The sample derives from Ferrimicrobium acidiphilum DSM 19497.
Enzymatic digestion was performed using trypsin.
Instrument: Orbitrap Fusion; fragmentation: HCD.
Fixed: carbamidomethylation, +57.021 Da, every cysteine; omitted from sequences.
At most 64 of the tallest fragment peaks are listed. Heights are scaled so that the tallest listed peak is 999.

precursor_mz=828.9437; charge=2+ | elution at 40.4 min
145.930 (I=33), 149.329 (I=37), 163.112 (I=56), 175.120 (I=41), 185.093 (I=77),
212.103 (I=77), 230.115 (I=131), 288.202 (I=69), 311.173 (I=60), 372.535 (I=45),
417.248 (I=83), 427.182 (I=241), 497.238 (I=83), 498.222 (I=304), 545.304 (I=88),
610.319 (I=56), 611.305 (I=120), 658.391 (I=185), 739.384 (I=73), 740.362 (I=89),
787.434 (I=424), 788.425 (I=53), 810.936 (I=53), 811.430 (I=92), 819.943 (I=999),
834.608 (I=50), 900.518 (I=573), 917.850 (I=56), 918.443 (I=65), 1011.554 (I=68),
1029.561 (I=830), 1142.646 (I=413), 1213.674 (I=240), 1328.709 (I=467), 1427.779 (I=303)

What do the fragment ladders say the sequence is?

The precursor, m/z 828.9437 with charge state 2+, has neutral mass 1655.873 Da.

y series, reading in from the C-terminus, initial value water plus a proton (19.018):
y1 175.120: +156.102 = R
y2 288.202: +113.082 = L/I
y3 417.248: +129.046 = E
y4 545.304: +128.056 = Q
y5 658.391: +113.087 = L/I
y6 787.434: +129.043 = E
y7 900.518: +113.084 = L/I
y8 1029.561: +129.043 = perhaps E
y9 1142.646: +113.085 = L/I
y10 1213.674: +71.028 = A
y11 1328.709: +115.035 = D
y12 1427.779: +99.070 = V
Last y -> MH+ (whole peptide): 229.10 = a mass that would fit Q + T

Result: [gap 229.10]VDAL[gap 129.043]LELQELR, incomplete where a mass is shown. L is written for L/I.

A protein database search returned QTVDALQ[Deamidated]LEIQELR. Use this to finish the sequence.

The gap of 229.10 is QT, calculated 229.106.
The gap of 129.043 is Q[Deamidated], calculated 129.043.
The whole peptide comes to 1655.873 Da, against 1655.873 measured.

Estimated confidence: 99%
Peak assignments:
mz,ion
175.120,y1 +R
288.202,y2 +L
417.248,y3 +E
545.304,y4 +Q
658.391,y5 +I
787.434,y6 +E
900.518,y7 +L
1029.561,y8 +Q[Deamidated]
1142.646,y9 +L
1213.674,y10 +A
1328.709,y11 +D
1427.779,y12 +V
230.115,b2 +QT
1011.554,y8-H2O
212.103,b2-H2O
311.173,b3-H2O
427.182,b4-NH3
497.238,b5-H2O
498.222,b5-NH3
610.319,b6-H2O
611.305,b6-NH3
819.943,precursor-H2O^2